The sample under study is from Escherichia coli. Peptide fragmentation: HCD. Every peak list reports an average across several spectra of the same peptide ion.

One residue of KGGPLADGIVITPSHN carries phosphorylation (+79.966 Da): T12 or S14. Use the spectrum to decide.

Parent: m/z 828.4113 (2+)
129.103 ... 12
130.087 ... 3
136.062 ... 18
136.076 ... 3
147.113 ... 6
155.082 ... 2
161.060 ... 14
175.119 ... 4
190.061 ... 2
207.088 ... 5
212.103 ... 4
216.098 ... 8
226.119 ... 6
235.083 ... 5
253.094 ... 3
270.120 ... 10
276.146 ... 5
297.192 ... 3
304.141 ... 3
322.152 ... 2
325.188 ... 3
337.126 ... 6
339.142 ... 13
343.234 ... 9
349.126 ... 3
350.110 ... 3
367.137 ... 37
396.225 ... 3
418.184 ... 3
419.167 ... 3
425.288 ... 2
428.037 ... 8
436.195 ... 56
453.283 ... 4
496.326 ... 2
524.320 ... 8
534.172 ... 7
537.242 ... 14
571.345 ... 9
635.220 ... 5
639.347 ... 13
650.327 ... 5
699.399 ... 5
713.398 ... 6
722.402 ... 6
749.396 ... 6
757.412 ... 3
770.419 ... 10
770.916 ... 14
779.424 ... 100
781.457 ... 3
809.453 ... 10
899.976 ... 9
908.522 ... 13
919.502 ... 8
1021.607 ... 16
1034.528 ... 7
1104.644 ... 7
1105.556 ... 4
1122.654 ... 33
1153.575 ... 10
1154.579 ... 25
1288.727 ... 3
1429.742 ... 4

Take y(4) at 534.172 and b(12) at 1122.654: this evidence fits S14 and not T12. Site = S14; peptide = KGGPLADGIVITPS[+79.9663]HN.

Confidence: 99%
Ion assignments: 155.082 -> int(GP), 212.103 -> int(GGP), 226.119 -> b(3)-17, 253.094 -> y(2)-17, 270.120 -> y(2), 325.188 -> int(GGPL), 339.142 -> y(3)-98, 396.225 -> b(9)-18^2, 425.288 -> a(5), 436.195 -> y(4)-98, 453.283 -> b(5), 496.326 -> a(6), 524.320 -> b(6), 534.172 -> y(4), 537.242 -> y(5)-98, 635.220 -> y(5), 639.347 -> b(7), 650.327 -> y(6)-98, 713.398 -> b(15)-98^2, 749.396 -> y(7)-98, 779.424 -> precursor-98^2, 781.457 -> a(9), 809.453 -> b(9), 908.522 -> b(10), 919.502 -> y(9)-98, 1021.607 -> b(11), 1034.528 -> y(10)-98, 1104.644 -> b(12)-18, 1122.654 -> b(12), 1288.727 -> b(14)-98, 1429.742 -> y(15)-98